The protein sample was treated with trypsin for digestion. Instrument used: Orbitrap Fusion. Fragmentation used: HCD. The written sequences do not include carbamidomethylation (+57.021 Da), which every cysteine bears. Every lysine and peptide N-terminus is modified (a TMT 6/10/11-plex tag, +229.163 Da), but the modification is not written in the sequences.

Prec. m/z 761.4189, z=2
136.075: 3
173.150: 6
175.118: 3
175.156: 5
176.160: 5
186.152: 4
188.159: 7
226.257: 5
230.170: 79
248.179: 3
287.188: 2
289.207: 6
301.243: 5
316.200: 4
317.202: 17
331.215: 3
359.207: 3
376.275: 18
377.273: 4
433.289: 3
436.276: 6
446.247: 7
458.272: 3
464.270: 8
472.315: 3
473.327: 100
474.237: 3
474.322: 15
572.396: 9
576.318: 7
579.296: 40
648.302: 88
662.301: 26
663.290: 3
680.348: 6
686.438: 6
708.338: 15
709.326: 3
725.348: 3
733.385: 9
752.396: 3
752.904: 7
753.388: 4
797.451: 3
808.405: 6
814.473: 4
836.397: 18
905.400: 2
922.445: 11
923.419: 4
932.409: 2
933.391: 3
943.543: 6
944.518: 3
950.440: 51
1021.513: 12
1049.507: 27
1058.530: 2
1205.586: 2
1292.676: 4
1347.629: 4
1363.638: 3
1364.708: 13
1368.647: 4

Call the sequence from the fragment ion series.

Precursor record: m/z 761.4189 | charge 2+ | neutral mass 1520.823 Da.

y ladder as read from the C-terminus, with water plus a proton (19.018) as the base:
y1 376.275: +357.257 = K(+229.16)
y2 473.327: +97.052 = P
y3 572.396: +99.069 = V
y4 686.438: +114.042 = N
y6 943.543: +257.105 = a gap that may be A + W, or E + Q (this step gives no order)
Whole peptide (MH+) minus the last y ion: 578.29 = a gap that may be W + Y, after taking off the terminal +229.16 (this step gives no order)

Series: b; read from: N-terminus; start: a proton (1.007):
b1 317.202: +316.195 = S with the terminal +229.16
b2 464.270: +147.068 = F
b3 579.296: +115.026 = D
b4 708.338: +129.042 = E
b5 836.397: +128.059 = Q
b6 950.440: +114.043 = N
b7 1049.507: +99.067 = V
Interval from the last b ion to the full peptide (MH+ less H2O): 454.31 = a gap that may be K(+229.16) + P (this step gives no order)

The matched peptide is SFDEQNVPK, calculated mass 1520.824 Da.

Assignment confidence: confident
Matched peaks:
376.275: y1
473.327: y2
572.396: y3
686.438: y4
943.543: y6
317.202: b1
464.270: b2
579.296: b3
708.338: b4
836.397: b5
950.440: b6
1049.507: b7
289.207: a1
436.276: a2
680.348: a4
808.405: a5
922.445: a6
1021.513: a7
752.904: prec-NH3++
230.170: cleaved tag